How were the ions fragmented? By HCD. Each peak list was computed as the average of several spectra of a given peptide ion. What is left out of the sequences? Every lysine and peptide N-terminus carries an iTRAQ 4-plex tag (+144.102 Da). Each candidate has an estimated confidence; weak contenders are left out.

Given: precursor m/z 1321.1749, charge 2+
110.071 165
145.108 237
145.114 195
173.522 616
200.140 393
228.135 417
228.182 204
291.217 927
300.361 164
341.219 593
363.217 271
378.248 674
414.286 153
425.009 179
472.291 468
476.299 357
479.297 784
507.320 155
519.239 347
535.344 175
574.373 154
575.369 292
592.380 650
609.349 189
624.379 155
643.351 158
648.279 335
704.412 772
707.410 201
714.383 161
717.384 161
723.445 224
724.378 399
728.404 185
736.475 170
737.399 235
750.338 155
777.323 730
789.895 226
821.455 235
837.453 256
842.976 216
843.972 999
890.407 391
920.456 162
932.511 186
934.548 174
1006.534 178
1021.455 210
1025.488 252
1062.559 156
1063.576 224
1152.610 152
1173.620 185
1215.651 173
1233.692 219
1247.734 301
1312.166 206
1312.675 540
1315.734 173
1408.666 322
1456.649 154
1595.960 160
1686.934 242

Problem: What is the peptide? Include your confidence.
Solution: NMEEELMKDAVEINDITSK
Chance of being right: 99%

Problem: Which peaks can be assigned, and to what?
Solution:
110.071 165 ?
145.108 237 tag ion
145.114 195 ?
173.522 616 ?
200.140 393 IN-CO internal
228.135 417 IN internal
228.182 204 ?
291.217 927 y1
300.361 164 ?
341.219 593 ?
363.217 271 ?
378.248 674 y2
414.286 153 ?
425.009 179 ?
472.291 468 ?
476.299 357 ?
479.297 784 y3
507.320 155 ?
519.239 347 b3
535.344 175 ?
574.373 154 y4-H2O
575.369 292 ?
592.380 650 y4
609.349 189 ?
624.379 155 ?
643.351 158 ?
648.279 335 b4
704.412 772 ?
707.410 201 y5
714.383 161 ?
717.384 161 ?
723.445 224 ?
724.378 399 ?
728.404 185 ?
736.475 170 ?
737.399 235 ?
750.338 155 ?
777.323 730 b5
789.895 226 b11 2+
821.455 235 y6
837.453 256 ?
842.976 216 ?
843.972 999 ?
890.407 391 b6
920.456 162 ?
932.511 186 ?
934.548 174 y7
1006.534 178 ?
1021.455 210 b7
1025.488 252 b15 2+
1062.559 156 ?
1063.576 224 y8
1152.610 152 ?
1173.620 185 ?
1215.651 173 ?
1233.692 219 y10
1247.734 301 ?
1312.166 206 parent-H2O 2+
1312.675 540 parent-NH3 2+
1315.734 173 ?
1408.666 322 b9
1456.649 154 ?
1595.960 160 ?
1686.934 242 ?

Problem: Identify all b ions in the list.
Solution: b3, b4, b5, b6, b7, b9, b11 and b15.

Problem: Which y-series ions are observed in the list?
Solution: y1, y2, y3, y4, y5, y6, y7, y8 and y10.

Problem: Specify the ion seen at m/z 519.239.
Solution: m/z 519.239 is due to b3, that is, the first 3 residues (NME), charge 1+.